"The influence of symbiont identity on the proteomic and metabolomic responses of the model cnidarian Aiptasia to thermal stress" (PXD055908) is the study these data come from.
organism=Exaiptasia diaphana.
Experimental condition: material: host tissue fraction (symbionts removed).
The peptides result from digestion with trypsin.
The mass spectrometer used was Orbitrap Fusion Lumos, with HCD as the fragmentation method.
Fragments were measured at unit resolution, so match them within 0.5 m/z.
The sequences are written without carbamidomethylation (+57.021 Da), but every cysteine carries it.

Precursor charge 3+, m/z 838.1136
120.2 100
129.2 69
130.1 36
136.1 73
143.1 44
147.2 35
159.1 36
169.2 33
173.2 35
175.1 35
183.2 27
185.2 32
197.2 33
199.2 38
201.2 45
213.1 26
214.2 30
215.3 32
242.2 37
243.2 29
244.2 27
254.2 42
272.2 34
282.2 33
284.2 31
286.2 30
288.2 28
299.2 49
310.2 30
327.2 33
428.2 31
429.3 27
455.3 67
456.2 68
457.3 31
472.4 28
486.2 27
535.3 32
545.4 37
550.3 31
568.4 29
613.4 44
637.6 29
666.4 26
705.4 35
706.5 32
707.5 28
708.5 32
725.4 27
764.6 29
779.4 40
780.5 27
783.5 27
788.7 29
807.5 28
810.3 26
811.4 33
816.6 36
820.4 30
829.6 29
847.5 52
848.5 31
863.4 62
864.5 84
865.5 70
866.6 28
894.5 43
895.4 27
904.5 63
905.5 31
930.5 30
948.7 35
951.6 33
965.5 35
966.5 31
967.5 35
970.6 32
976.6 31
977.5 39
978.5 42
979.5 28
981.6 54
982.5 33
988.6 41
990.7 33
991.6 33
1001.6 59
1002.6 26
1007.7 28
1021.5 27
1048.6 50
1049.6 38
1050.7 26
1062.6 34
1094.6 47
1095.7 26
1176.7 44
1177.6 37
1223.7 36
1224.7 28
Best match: KLEELPGDVLEIGAGSGPSLDFLR, probability 0.99
Modified residues: none
Formula: C112H182N28O37
Explained intensity: 24%
Cleavages seen: 13 of 23
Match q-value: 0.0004
Species: Exaiptasia diaphana
Neutral mass: 2511.319 Da
Order not fixed by the main ion series: K1-L2, E3-L5, P6-V9, G13-A14, P18-L20, D21-F22
Peak assignments: y1 (175.1), y2 (288.2), y4 (550.3), y7 (847.5), y8 (904.5), y9 (991.6), y10 (1048.6), y12 (1176.7), b2 (242.2), b5 (613.4), b9 (981.6), b10 (1094.6), b11 (1223.7), a2 (214.2), imm(F) (120.2), y7 isotope (848.5), y8 isotope (905.5), b9 isotope (982.5), y10 isotope (1049.6), b10 isotope (1095.7), y12 isotope (1177.6), b11 isotope (1224.7)